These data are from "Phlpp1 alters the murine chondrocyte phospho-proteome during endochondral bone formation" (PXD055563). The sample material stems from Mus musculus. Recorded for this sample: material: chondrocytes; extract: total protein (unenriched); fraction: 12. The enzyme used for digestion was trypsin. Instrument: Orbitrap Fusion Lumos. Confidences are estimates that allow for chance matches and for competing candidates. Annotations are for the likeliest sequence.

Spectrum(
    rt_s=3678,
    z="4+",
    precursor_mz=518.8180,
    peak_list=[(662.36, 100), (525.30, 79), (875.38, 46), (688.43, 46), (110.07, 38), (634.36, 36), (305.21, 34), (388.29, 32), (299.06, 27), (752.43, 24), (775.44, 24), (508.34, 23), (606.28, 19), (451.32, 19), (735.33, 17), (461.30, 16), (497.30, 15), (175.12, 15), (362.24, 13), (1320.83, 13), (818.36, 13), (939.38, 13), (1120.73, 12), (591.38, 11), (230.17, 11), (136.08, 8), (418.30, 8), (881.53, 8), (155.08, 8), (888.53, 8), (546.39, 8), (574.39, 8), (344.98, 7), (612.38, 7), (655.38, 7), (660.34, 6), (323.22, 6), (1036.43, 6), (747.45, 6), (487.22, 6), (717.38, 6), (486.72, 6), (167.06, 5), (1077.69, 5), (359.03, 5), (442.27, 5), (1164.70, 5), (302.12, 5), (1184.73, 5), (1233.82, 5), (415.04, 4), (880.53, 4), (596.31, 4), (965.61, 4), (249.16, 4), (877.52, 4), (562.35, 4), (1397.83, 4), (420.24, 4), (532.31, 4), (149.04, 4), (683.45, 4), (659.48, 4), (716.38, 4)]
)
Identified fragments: y1 (451.32); y2 (508.34); y3 (655.38); y4 (752.43); y5 (1184.73); b1 (362.24); b2 (525.30); b3 (662.36); b4 (775.44); b5 (888.53); b6 (1320.83); y3-CH4SO (591.38); y4-CH4SO (688.43); y5-CH4SO (1120.73); y6-CH4SO (1233.82); a2 (497.30); a3 (634.36); a4 (747.45); internal-PM[+15.9949]G (302.12); internal-LK[+304.2071] (546.39); internal-LLK[+304.2071] (659.48); imm H (110.07); imm Y (136.08); cleaved tag (305.21)
Interpretation: [+304.2071]-GYHLLK[+304.2071]PM[+15.9949]GK[+304.2071] (high)
Molecular formula: C77[13C]21H161N17[15N]6O22S
Calculated mass: 2071.2434 Da
Mass error: -0.2 ppm
Matched intensity: 59%
Bonds covered: 9 of 9
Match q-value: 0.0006
Protein's organism: Mus musculus
Neutral mass: 2071.243 Da
Residues whose order the peaks leave open: none